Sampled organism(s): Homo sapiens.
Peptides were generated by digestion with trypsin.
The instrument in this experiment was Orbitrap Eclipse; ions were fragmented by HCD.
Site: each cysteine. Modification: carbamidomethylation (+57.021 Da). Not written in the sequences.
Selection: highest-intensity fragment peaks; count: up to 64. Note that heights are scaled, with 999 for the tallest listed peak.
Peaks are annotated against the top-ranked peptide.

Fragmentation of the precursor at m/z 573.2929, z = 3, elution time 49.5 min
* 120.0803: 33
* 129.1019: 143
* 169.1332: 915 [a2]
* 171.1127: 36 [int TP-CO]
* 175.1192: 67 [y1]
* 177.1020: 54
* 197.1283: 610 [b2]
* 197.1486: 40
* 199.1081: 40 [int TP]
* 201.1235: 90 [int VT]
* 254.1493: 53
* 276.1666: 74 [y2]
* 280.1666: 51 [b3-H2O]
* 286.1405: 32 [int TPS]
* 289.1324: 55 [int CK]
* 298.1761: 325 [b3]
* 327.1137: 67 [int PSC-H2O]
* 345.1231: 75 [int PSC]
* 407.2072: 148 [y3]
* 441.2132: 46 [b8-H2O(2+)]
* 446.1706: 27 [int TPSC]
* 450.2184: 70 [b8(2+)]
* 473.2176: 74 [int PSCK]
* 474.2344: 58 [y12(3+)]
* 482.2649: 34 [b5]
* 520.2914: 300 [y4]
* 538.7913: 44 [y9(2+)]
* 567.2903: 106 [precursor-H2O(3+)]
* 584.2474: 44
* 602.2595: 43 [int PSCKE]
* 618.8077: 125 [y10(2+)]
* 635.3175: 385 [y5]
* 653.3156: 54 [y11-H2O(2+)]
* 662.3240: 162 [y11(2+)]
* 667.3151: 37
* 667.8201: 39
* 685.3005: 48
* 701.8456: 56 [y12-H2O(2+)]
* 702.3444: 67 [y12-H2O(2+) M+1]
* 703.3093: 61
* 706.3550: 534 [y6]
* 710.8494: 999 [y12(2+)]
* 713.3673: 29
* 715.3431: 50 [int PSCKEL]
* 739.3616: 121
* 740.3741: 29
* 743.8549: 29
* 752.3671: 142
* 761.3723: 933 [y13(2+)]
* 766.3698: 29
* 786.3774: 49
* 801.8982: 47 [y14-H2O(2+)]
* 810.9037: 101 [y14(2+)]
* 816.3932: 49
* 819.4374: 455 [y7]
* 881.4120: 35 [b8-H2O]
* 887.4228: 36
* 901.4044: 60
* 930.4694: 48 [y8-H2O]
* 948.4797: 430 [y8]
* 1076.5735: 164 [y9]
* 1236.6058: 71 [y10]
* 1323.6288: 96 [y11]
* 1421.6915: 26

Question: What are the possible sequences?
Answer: PVTPSCKELADLMTR - very strong, 99%